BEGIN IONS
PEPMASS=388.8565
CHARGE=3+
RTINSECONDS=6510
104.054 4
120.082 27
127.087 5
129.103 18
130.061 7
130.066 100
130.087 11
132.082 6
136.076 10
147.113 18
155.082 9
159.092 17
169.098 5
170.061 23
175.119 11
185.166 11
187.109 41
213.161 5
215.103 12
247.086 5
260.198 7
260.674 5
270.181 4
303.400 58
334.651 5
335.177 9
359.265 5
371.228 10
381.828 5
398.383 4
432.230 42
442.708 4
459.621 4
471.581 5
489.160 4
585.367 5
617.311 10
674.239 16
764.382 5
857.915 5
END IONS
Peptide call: DVWFNAPGMK
P(correct): 0.99
Lower-ranked matches: none found
PTMs: none | Formula: C54H77N13O14S | Precursor mass error: +3.7 ppm | Matched intensity: 38% | Backbone bonds with an ion: 6 of 9 | Protein's organism: Drosophila melanogaster | Measured neutral mass: 1163.548 Da
Assigned peaks: 147.113 y1; 335.177 y3; 432.230 y4; 617.311 y6; 764.382 y7; 215.103 b2; 129.103 y1-H2O; 130.087 y1-NH3; 187.109 a2; 104.054 imm. M; 120.082 imm. F; 159.092 imm. W

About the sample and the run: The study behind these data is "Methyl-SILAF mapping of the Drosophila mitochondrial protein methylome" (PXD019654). Species of origin: Drosophila melanogaster. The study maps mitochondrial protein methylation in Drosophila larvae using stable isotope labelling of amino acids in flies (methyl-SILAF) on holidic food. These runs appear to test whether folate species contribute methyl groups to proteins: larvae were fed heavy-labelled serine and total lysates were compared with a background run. The proteins were cleaved with trypsin. Fragmentation method: HCD.